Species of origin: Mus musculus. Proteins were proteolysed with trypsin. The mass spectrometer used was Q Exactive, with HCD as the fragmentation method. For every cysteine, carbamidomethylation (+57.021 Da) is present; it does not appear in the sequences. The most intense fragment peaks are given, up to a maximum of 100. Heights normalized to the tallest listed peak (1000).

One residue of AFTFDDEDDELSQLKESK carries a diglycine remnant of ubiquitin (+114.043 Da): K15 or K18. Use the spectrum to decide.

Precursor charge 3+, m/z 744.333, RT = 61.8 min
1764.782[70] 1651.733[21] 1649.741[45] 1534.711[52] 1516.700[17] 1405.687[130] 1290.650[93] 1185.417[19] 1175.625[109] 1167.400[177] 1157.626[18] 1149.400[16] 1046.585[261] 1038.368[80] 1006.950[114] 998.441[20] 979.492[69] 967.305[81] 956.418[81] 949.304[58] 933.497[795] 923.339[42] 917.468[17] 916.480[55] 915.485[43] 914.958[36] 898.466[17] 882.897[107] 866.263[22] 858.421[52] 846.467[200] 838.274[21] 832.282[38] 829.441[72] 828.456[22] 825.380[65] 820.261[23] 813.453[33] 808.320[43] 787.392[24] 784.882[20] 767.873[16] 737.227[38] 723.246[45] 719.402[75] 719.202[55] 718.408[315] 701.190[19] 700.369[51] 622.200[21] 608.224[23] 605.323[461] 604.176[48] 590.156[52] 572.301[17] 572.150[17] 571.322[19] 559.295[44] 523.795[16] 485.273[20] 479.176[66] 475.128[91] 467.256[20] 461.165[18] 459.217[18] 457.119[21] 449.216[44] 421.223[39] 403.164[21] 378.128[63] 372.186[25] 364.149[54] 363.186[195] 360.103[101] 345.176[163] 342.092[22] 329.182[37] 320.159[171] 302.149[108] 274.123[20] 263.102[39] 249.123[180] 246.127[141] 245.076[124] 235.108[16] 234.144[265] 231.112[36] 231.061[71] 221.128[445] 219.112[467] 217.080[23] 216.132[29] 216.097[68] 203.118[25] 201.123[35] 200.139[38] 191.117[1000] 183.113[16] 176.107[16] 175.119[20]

The observation of y2 at 234.144 and y3 at 363.186 is consistent with K15 and inconsistent with K18. It is on K15, making the peptide AFTFDDEDDELSQLK[+114.0429]ESK.

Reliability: strong, 90%
Annotation:
- 183.113: internal LS-H2O
- 191.117: a2
- 201.123: internal LS
- 216.097: internal SQ
- 216.132: y2-H2O
- 217.080: internal ES
- 219.112: b2
- 221.128: internal FT-CO
- 231.061: internal DD
- 231.112: internal FT-H2O
- 234.144: y2
- 235.108: internal FD-CO
- 245.076: internal DE
- 249.123: internal FT
- 263.102: internal FD
- 302.149: b3-H2O
- 320.159: b3
- 329.182: internal LSQ
- 342.092: internal DDE-H2O
- 345.176: y3-H2O
- 360.103: internal DDE
- 363.186: y3
- 364.149: internal TFD
- 372.186: internal K[+114.0429]E
- 378.128: internal FDD
- 449.216: b4-H2O
- 459.217: internal K[+114.0429]ES
- 467.256: y7^2
- 475.128: internal DDED
- 479.176: internal TFDD
- 485.273: internal LK[+114.0429]E
- 523.795: y8^2
- 571.322: internal SQLK[+114.0429]
- 572.301: internal LK[+114.0429]ES
- 605.323: y4
- 718.408: y5
- 767.873: y12^2
- 808.320: b7-H2O
- 825.380: y13^2
- 828.456: y6-H2O
- 829.441: y6-NH3
- 846.467: y6
- 882.897: y14^2
- 915.485: y7-H2O
- 916.480: y7-NH3
- 923.339: b8-H2O
- 933.497: y7
- 956.418: y15^2
- 998.441: y16-NH3^2
- 1006.950: y16^2
- 1038.368: b9-H2O
- 1046.585: y8
- 1157.626: y9-H2O
- 1167.400: b10-H2O
- 1175.625: y9
- 1185.417: b10
- 1290.650: y10
- 1405.687: y11
- 1516.700: y12-H2O
- 1534.711: y12
- 1649.741: y13
- 1764.782: y14